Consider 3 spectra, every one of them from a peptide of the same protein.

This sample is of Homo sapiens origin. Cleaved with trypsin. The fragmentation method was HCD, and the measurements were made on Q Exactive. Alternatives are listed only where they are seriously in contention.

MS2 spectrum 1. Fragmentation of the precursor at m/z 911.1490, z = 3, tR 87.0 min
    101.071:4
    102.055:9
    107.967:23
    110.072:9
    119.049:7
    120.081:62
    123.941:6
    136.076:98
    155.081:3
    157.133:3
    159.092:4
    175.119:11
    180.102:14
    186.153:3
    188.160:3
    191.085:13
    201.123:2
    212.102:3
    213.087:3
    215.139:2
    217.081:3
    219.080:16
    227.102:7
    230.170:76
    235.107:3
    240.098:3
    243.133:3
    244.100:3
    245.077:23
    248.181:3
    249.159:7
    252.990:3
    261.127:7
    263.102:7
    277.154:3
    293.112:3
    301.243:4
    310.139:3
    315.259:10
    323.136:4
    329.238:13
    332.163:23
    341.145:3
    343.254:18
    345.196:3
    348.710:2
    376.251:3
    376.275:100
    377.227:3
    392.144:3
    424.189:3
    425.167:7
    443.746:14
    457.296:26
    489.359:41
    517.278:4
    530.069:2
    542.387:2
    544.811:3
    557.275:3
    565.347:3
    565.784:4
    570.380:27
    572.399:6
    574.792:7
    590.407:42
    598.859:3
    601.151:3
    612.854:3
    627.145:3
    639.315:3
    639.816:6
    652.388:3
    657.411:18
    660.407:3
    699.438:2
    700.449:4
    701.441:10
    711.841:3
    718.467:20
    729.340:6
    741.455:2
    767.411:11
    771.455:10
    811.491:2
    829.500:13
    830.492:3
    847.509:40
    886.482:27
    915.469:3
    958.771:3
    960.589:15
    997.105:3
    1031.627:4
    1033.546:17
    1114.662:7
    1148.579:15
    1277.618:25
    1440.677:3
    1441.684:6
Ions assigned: 101.07 immonium Q, 102.06 immonium E, 120.08 immonium F, 136.08 immonium Y, 191.09 internal M(ox)A-CO, 201.12 internal LS, 215.14 internal TI, 217.08 internal DE-CO, 219.08 internal M(ox)A, 230.17 whole tag, 235.11 internal DF-CO, 243.13 internal IE, 245.08 internal DE, 249.16 internal YI-CO, 261.13 internal IM(ox), 263.10 internal DF, 277.15 internal YI, 293.11 internal EY, 301.24 a1, 329.24 b1, 332.16 internal IM(ox)A, 376.28 y1, 392.14 internal FDE, 424.19 internal YIM(ox), 457.30 b2, 489.36 y2, 542.39 a3, 570.38 b3, 572.40 y3-H2O, 590.41 y3, 657.41 b4, 700.45 y4-H2O, 701.44 y4-NH3, 718.47 y4, 771.46 b5, 829.50 y5-H2O, 847.51 y5, 886.48 b6, 960.59 y6, 1031.63 y7, 1033.55 b7, 1114.66 y8-CH4SO, 1148.58 b8, 1277.62 b9, 1440.68 b10
Sequence: (tmt)-VQLSNDFDEYIM(ox)AIEQTIK(tmt)
Certainty: 0.99

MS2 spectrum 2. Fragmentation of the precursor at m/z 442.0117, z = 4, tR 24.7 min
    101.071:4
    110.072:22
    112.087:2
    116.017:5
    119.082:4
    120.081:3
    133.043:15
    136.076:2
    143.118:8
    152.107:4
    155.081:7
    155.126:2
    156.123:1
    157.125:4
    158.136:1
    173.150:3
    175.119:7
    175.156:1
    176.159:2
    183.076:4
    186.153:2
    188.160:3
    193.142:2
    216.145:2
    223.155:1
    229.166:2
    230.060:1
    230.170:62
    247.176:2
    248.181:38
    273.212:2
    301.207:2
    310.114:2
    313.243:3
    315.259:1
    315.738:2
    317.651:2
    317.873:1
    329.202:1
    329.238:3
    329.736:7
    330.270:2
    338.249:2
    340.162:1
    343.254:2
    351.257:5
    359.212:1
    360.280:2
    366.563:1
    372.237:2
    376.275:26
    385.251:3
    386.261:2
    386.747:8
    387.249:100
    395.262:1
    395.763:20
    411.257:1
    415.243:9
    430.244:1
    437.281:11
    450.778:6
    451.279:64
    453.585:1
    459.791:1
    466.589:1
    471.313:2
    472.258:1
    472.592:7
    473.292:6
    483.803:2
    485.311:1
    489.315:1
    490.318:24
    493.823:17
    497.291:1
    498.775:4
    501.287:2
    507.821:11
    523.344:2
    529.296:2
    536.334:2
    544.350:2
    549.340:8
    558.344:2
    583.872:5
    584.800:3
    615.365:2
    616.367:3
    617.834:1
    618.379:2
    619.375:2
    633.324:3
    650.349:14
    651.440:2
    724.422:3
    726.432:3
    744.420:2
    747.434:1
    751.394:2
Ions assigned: 101.07 immonium Q, 133.04 immonium C(cam), 230.17 whole tag, 273.21 a1, 301.21 b1, 329.74 b2++, 376.28 y1, 387.25 b3++, 451.28 b4++, 473.29 y2-NH3, 490.32 y2, 507.82 b5++, 549.34 b6-H2O++, 558.34 b6++, 633.32 y3-NH3, 650.35 y3, 751.39 y4
Sequence: (tmt)-AK(tmt)DQLTC(cam)NK(tmt)
Certainty: 0.99

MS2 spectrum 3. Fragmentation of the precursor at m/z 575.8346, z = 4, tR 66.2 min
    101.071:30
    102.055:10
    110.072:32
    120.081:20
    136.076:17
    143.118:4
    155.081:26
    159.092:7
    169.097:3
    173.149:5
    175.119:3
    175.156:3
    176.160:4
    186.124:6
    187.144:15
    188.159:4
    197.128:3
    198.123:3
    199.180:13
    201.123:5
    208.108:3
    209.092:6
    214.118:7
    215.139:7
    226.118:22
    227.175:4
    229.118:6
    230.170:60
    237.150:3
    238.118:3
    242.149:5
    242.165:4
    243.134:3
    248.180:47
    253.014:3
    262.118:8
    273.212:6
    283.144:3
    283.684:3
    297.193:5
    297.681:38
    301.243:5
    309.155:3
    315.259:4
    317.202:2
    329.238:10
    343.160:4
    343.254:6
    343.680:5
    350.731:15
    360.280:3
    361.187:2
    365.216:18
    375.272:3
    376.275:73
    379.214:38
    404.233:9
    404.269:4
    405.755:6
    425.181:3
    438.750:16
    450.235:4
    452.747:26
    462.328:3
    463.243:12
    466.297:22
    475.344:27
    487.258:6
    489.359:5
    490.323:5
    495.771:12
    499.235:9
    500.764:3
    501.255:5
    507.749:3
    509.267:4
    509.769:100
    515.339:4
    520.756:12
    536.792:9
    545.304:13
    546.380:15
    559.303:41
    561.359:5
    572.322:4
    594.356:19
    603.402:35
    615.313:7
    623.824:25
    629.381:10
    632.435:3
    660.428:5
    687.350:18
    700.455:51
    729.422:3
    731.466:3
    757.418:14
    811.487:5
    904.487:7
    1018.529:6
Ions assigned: 101.07 immonium Q, 102.06 immonium E, 110.07 immonium H, 120.08 immonium F, 136.08 immonium Y, 155.08 internal PG, 186.12 internal NV-CO, 198.12 internal QP-CO, 199.18 internal LI-CO, 201.12 internal VE-CO, 214.12 internal NV, 215.14 internal EL-CO, 226.12 internal QP, 227.18 internal LI, 229.12 internal VE, 230.17 whole tag, 242.15 internal IQ, 243.13 internal EL, 262.12 internal FN, 297.68 b3++, 301.24 a1, 329.24 b1, 343.16 internal NVE, 350.73 y5++, 361.19 internal FNV, 376.28 y1, 379.21 b4++, 425.18 internal YFN, 452.75 b5++, 466.30 b2, 475.34 y2, 500.76 b6-H2O++, 501.26 b6-NH3++, 509.77 b6++, 546.38 y3, 559.30 b7++, 594.36 b3, 603.40 y4, 615.31 b8-NH3++, 623.82 b8++, 700.46 y5, 729.42 a4, 757.42 b4, 811.49 y6-NH3, 904.49 b5, 1018.53 b6
Sequence: (tmt)-VHQYFNVELIQPGAVK(tmt)
Certainty: 0.99

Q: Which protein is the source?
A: Complement C3 (C3, P01024).